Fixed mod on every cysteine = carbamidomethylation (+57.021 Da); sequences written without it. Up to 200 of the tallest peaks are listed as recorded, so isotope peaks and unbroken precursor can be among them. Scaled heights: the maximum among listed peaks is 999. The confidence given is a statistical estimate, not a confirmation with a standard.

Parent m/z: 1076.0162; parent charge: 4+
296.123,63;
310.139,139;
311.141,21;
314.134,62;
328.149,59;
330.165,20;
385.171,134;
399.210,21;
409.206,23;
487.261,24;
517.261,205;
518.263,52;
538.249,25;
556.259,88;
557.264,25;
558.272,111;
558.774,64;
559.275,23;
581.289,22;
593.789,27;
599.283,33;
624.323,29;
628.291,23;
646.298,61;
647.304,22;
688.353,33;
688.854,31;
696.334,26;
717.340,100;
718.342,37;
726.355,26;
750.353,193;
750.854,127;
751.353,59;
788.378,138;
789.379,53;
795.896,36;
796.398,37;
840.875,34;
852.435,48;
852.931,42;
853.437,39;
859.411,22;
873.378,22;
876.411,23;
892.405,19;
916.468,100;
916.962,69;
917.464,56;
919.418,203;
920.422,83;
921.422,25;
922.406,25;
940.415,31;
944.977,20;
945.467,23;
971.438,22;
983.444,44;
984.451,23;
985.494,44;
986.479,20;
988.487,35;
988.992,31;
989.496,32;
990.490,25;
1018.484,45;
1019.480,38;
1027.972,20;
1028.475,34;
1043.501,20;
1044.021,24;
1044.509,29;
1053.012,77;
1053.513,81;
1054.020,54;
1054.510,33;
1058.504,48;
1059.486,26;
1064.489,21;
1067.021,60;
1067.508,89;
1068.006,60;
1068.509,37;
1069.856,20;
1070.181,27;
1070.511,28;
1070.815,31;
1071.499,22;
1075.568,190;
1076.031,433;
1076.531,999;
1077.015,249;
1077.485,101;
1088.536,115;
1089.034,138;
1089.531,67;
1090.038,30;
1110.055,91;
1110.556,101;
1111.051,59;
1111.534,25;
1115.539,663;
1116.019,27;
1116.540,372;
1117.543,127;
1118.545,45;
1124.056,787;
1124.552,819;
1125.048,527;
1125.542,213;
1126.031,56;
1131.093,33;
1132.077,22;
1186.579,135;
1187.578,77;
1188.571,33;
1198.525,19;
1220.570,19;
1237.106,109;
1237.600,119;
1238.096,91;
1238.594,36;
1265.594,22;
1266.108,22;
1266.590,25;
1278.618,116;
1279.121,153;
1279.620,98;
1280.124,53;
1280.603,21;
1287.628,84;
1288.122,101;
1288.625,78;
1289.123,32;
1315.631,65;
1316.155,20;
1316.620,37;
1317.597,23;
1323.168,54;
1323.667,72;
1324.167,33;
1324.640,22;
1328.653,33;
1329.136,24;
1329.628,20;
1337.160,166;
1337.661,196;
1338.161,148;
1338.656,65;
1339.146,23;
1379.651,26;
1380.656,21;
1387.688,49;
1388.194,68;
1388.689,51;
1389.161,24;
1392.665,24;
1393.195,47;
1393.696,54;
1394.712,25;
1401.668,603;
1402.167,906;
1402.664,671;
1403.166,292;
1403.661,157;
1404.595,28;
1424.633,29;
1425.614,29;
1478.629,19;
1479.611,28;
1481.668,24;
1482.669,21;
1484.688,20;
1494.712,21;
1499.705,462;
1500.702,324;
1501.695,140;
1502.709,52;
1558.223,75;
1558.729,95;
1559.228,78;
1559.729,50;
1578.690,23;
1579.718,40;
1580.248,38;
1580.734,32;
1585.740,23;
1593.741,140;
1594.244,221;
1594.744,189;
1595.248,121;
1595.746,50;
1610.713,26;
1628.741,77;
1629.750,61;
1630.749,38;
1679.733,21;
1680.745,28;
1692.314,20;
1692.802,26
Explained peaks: 296.123 int. EPS-H2O, 310.139 int. PET-H2O, 311.141 int. PET-H2O isotope, 314.134 int. EPS, 328.149 int. PET, 330.165 int. LES, 385.171 int. PSEA, 517.261 y5+, 518.263 y5+ isotope, 556.259 int. PETVE, 557.264 int. PETVE isotope, 558.272 y11++, 558.774 y11++ isotope, 559.275 y11++ 2nd isotope, 581.289 int. PSEAPV, 593.789 y12++, 599.283 int. PVMAAE, 624.323 b10++, 628.291 y6-H2O+, 646.298 y6+, 647.304 y6+ isotope, 688.353 b11++, 688.854 b11++ isotope, 717.340 y7+, 718.342 y7+ isotope, 750.353 y15++, 750.854 y15++ isotope, 751.353 y15++ 2nd isotope, 788.378 y8+, 789.379 y8+ isotope, 795.896 b13++, 796.398 b13++ isotope, 852.435 b14++, 852.931 b14++ isotope, 853.437 b14++ 2nd isotope, 916.468 b15++, 916.962 b15++ isotope, 917.464 b15++ 2nd isotope, 919.418 y9+, 920.422 y9+ isotope, 921.422 y9+ 2nd isotope, 944.977 b16++, 985.494 b8+, 988.487 b17++, 988.992 b17++ isotope, 989.496 b17++ 2nd isotope, 1018.484 y10+, 1019.480 y10+ isotope, 1027.972 y20++, 1028.475 y20++ isotope, 1044.021 b18-H2O++, 1044.509 b18-NH3++, 1053.012 b18++, 1053.513 b18++ isotope, 1054.020 b18++ 2nd isotope, 1071.499 p-H2O++++, 1088.536 b19++, 1089.034 b19++ isotope, 1089.531 b19++ 2nd isotope, 1090.038 b19++ 3rd isotope, 1115.539 y11+, 1116.540 y11+ isotope, 1117.543 y11+ 2nd isotope, 1118.545 y11+ 3rd isotope, 1124.056 b20++, 1124.552 b20++ isotope, 1125.048 b20++ 2nd isotope, 1125.542 b20++ 3rd isotope, 1186.579 y12+, 1187.578 y12+ isotope, 1198.525 y24-NH3++, 1237.106 b22++, 1237.600 b22++ isotope, 1238.096 b22++ 2nd isotope, 1238.594 b22++ 3rd isotope, 1278.618 b23-H2O++, 1279.121 b23-H2O++ isotope, 1279.620 b23-H2O++ 2nd isotope, 1280.124 b23-H2O++ 3rd isotope, 1287.628 b23++, 1288.122 b23++ isotope, 1288.625 b23++ 2nd isotope, 1289.123 b23++ 3rd isotope, 1315.631 y13+, 1328.653 b24-NH3++, 1337.160 b24++, 1337.661 b24++ isotope, 1338.161 b24++ 2nd isotope, 1338.656 b24++ 3rd isotope, 1392.665 b25-H2O++, 1401.668 b25++, 1402.167 b25++ isotope, 1402.664 b25++ 2nd isotope, 1403.166 b25++ 3rd isotope, 1481.668 y15-H2O+, 1482.669 y15-H2O+ isotope, 1499.705 y15+, 1500.702 y15+ isotope, 1501.695 y15+ 2nd isotope, 1502.709 y15+ 3rd isotope, 1558.223 b28++, 1558.729 b28++ isotope, 1559.228 b28++ 2nd isotope, 1559.729 b28++ 3rd isotope, 1593.741 b29++, 1594.244 b29++ isotope, 1594.744 b29++ 2nd isotope, 1595.248 b29++ 3rd isotope, 1610.713 y16-H2O+, 1628.741 y16+, 1629.750 y16+ isotope, 1630.749 y16+ 2nd isotope
Match: RDLESLRDYVQSQLQGSEAAPETVEPSEAPVMAAEPTGDK
Confidence: 99%
Alternative assignments: n/a
Elemental formula: C181H290N50O69S; Error: -2.0 ppm; Matched intensity: 74%; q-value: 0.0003; From protein: Thioredoxin domain-containing protein 5 (Txndc5, Q91W90); Location: 267-306; Observed mass: 4300.036 Da

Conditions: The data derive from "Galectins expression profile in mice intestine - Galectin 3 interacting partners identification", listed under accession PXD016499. The origin of the sample is Mus musculus. The study asks whether glycolipid- and galectin-driven (GL-Lect) endocytosis operates in mouse intestinal enterocytes. Galectins in jejunum enterocyte lysates were enriched with lactose beads and identified by MS. His-tagged galectin-3 bound to jejunum (versus PBS alone) was pulled down with Ni-NTA to identify its binding partners. Sample details: strain: C57BL/6; material: jejunum enterocytes. Peptides were produced with trypsin as the protease. The technique used to fragment the peptides was HCD.